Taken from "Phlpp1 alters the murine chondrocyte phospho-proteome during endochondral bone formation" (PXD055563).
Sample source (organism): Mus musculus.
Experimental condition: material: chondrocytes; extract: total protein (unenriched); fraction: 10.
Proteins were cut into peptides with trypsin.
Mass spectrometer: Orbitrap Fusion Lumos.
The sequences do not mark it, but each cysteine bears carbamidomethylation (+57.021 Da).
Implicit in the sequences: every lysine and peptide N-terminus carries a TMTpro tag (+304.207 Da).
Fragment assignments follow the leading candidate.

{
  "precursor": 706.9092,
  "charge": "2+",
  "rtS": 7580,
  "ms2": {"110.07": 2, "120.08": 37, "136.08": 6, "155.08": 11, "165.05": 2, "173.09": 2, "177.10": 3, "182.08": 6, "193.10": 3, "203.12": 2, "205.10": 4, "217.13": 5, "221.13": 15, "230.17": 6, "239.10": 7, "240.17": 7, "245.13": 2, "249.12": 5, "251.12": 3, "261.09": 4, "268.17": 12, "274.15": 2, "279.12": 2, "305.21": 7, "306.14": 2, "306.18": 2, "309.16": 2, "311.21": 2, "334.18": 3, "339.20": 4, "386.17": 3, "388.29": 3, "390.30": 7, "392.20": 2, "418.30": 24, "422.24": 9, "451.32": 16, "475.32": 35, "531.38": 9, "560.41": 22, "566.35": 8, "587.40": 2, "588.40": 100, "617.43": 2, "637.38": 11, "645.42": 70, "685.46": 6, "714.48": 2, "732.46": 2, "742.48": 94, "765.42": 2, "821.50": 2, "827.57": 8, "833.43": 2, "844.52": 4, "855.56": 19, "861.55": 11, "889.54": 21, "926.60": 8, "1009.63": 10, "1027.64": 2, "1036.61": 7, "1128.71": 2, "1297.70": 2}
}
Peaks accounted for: 182.08: y1 +Y, 239.10: y2 +G, 386.17: y3 +F, 418.30: b1 +L, 475.32: b2 +G, 588.40: b3 +L, 685.46: b4 +P, 742.48: b5 +G, 855.56: b6 +L, 926.60: b7 +A, 1027.64: b8 +T, 1009.63: b8-H2O, 390.30: a1, 560.41: a3, 714.48: a5, 827.57: a6, 155.08: PG internal, 173.09: AT internal, 177.10: FG-CO internal, 205.10: FG internal, 221.13: TF-CO internal, 249.12: TF internal, 268.17: GLP internal, 306.14: TFG internal, 339.20: PGLA internal, 120.08: immonium F, 136.08: immonium Y, 305.21: intact tag
Top hit: LGLPGLATFGY 0.99
Molecular formula: C62[13C]7H106N12[15N]2O17; Monoisotopic mass: 1411.8036 Da; Cleavages seen: 10 of 10; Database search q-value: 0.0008; Protein match: Integrin alpha-3 (Itga3, Q62470); Protein positions: 423-433; Species: Mus musculus; Specificity: one end was not made by the enzyme